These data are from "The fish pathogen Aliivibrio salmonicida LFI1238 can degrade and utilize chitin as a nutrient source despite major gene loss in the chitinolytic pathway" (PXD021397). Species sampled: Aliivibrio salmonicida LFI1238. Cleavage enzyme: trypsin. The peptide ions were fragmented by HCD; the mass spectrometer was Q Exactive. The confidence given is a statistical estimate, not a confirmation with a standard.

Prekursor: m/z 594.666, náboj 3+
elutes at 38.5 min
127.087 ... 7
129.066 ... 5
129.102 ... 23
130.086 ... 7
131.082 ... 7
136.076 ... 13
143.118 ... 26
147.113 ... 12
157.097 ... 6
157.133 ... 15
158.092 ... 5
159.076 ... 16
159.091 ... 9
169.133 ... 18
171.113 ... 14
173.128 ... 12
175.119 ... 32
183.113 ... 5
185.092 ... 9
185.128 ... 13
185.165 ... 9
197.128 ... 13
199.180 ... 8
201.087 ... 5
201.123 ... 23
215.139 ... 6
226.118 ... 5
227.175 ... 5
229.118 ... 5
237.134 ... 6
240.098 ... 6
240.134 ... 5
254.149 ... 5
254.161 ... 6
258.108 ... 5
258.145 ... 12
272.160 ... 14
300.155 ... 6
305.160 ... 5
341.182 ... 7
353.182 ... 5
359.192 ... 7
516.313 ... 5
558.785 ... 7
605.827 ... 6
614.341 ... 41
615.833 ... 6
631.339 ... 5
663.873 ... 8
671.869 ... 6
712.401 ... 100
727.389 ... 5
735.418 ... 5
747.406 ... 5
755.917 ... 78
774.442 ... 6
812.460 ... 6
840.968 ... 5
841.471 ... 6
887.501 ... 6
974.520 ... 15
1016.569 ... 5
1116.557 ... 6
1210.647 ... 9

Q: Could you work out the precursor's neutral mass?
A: 1780.976 Da [(m/z − 1.00728) × 3].

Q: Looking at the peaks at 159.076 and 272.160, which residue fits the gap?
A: The match is leucine or isoleucine (L/I): gap 113.084, residue mass 113.084.

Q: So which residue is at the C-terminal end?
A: R, arginine.

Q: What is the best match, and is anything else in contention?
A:
1) TGISPVPRPQGLAWFR (firm)

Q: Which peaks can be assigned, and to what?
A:
712.401: y12(2+)
755.917: y13(2+)
614.341: y10(2+)
175.119: y1
143.118: internal GI-CO
201.123: internal IS
169.133: internal PV-CO
159.076: b2
974.520: y8
157.133: internal LA-CO
272.160: b3
171.113: internal GI
197.128: internal PV
185.128: internal LA
173.128: internal IS-CO
258.145: internal GIS
159.091: Imm-W
185.092: internal SP
1210.647: y10-NH3
663.873: y11(2+)
359.192: b4
131.082: a2
341.182: b4-H2O
812.460: y14(2+)
841.471: y15(2+) M+1
605.827: y10-NH3(2+)
254.161: internal PR
887.501: b9-H2O
157.097: internal SP-CO
305.160: y2-NH3
226.118: internal PQ
183.113: internal IS-H2O
240.134: internal GIS-H2O
254.149: b3-H2O
840.968: y15(2+)
747.406: y13-NH3(2+)
158.092: y1-NH3

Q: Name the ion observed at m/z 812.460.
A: The peak at m/z 812.460 is assigned to y14(2+), which represents the last 14 residues (ISPVPRPQGLAWFR), charge 2+.

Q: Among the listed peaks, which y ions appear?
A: y1, y8, y10, y11, y12, y13, y14 and y15.